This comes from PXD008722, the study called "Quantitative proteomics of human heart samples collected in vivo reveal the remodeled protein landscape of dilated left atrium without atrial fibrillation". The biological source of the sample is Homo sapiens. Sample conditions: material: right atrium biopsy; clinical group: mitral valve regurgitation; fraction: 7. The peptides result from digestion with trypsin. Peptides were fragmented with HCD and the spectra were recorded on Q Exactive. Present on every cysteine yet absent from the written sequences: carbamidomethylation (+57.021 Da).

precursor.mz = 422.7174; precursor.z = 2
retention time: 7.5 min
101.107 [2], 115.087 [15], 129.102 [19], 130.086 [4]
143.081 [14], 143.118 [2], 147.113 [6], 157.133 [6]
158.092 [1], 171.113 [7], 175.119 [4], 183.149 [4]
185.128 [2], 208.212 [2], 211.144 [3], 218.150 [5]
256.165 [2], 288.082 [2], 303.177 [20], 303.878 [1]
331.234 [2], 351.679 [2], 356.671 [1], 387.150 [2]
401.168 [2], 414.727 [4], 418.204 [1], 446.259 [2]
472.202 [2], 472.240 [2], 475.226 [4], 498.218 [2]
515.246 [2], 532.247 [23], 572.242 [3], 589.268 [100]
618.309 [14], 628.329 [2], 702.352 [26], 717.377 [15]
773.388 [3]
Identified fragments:
a_2	115.09
b_2	143.08
int LG-CO	143.12
int AL-CO	157.13
y_1-NH3	158.09
int LG	171.11
y_1	175.12
int AL	185.13
b_3	256.17
y_3	303.18
y_8++	351.68
y_4	418.20
y_5	475.23
y_6	532.25
y_7-NH3	572.24
y_7	589.27
y_8	702.35
y_9	773.39
Plausible peptides: {"AALGGGDGAR": "99%"}
Monoisotopic mass: 843.4199 Da | Matched intensity: 70% | Species: Homo sapiens | Measured neutral mass: 843.420 Da